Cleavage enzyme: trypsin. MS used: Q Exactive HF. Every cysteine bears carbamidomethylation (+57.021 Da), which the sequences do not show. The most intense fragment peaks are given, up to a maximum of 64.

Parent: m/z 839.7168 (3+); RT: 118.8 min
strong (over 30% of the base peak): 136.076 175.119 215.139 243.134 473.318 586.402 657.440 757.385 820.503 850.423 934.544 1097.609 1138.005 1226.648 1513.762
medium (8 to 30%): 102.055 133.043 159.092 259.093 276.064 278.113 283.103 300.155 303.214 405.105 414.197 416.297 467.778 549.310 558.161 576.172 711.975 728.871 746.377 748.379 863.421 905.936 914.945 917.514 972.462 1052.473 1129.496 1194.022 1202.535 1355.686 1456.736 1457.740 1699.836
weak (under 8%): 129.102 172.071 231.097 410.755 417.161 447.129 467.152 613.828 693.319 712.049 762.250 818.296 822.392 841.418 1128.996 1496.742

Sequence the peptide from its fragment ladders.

Since the precursor at m/z 839.7168 has charge 3+, its neutral mass is 2516.129 Da.

y series read C-terminus first; origin at water plus a proton (19.018):
y1 175.119: +156.101 = R
y2 303.214: +128.095 = K
y3 416.297: +113.083 = L/I
y4 473.318: +57.021 = G
y5 586.402: +113.084 = L/I
y6 657.440: +71.038 = A
y7 820.503: +163.063 = Y
y8 934.544: +114.041 = N
y9 1097.609: +163.065 = Y
y10 1226.648: +129.039 = E
y11 1355.686: +129.038 = E
y12 1456.736: +101.050 = T
y13 1513.762: +57.026 = G
y14 1699.836: +186.074 = W
Beyond the last y ion, up to the whole peptide (MH+): 817.30 = a gap, not read here

With a proton (1.007) as the starting point, the b ladder from the N-terminus reads:
b2 243.134: +242.127 = maybe E + L/I, or K + N; order not shown
b3 300.155: +57.021 = G
b4 414.197: +114.042 = N
b? 818.296: +404.099 = a gap, not read here

Result: (242.127 Da)GN(404.099 Da)WGTEEYNYALGLKR, incomplete where a mass is shown. Mass does not tell L from I, so L stands for either.

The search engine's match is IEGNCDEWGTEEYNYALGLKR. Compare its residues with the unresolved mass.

IE accounts for the 242.127 gap (calc. 242.127).
C(cam)DE accounts for the 404.099 gap (calc. 404.100).
Peptide mass: 2516.128 Da (calculated).

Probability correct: 99%
Fragment annotation:
Imm-E: 102.055
Imm-C(cam): 133.043
Imm-Y: 136.076
Imm-W: 159.092
internal GN: 172.071
y1: 175.119
a2: 215.139
internal TE: 231.097
b2: 243.134
internal EE: 259.093
internal CD: 276.064
internal YN: 278.113
b3: 300.155
y2: 303.214
internal CDE: 405.105
y7^2: 410.755
b4: 414.197
y3: 416.297
internal GTEE: 417.161
internal GNCD: 447.129
y8^2: 467.778
y4: 473.318
y9^2: 549.310
y5: 586.402
y10^2: 613.828
y6: 657.440
y12^2: 728.871
y13-H2O^2: 748.379
y13^2: 757.385
b7: 818.296
y7: 820.503
y14-H2O^2: 841.418
y14^2: 850.423
y15-H2O^2: 905.936
y15^2: 914.945
y8-NH3: 917.514
y8: 934.544
y16^2: 972.462
y17^2: 1052.473
y9: 1097.609
y19-H2O^2: 1128.996
y19-NH3^2: 1129.496
y19^2: 1138.005
y20-NH3^2: 1194.022
y20^2: 1202.535
y10: 1226.648
y11: 1355.686
y12: 1456.736
y12 isotope: 1457.740
y13-NH3: 1496.742
y13: 1513.762
y14: 1699.836